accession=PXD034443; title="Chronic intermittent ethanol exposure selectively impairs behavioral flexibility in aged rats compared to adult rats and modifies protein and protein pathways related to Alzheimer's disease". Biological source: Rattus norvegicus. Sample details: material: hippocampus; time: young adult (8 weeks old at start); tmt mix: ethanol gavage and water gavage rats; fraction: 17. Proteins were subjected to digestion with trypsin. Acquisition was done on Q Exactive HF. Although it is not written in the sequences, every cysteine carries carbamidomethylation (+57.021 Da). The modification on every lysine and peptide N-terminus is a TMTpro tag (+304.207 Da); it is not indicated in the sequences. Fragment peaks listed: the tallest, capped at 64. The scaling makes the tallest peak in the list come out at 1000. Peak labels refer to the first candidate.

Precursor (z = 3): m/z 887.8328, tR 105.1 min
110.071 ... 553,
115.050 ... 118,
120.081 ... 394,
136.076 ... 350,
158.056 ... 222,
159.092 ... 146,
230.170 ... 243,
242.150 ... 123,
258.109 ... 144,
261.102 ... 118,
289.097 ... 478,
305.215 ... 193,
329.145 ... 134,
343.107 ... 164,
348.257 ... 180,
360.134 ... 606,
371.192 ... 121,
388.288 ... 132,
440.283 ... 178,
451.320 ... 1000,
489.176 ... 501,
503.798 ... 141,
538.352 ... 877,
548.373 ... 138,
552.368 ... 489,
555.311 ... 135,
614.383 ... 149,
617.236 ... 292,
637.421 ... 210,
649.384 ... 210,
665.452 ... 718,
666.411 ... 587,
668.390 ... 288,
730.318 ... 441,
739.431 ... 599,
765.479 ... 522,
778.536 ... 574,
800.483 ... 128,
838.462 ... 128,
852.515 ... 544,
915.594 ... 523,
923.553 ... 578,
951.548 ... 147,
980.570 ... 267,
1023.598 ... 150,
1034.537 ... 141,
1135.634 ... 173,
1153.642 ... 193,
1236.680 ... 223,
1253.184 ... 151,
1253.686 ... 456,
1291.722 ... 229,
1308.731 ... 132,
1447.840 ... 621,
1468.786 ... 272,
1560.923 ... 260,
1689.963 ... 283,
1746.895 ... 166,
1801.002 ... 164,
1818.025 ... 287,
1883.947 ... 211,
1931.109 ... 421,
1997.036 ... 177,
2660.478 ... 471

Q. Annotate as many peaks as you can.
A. Imm-H at 110.071 | Imm-F at 120.081 | Imm-Y at 136.076 | intact tag at 305.215 | y1 at 451.320 | y2 at 552.368 | b2 at 555.311 | y3 at 665.452 | b3 at 668.390 | b4 at 739.431 | y4 at 778.536 | b5 at 852.515 | y5 at 915.594 | b6 at 923.553 | y17²⁺ at 1135.634 | b8 at 1153.642 | b9-H2O at 1236.680 | y8 at 1308.731 | b11 at 1468.786 | b13 at 1746.895 | b14 at 1883.947 | b15 at 1997.036

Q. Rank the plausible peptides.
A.
* SYLALATETVDMFHLLTK, probability 0.99

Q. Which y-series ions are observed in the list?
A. y1, y2, y3, y4, y5, y8 and y17.

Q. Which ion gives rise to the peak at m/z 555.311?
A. m/z 555.311 corresponds to b2, i.e. the first 2 residues (SY), charge 1+.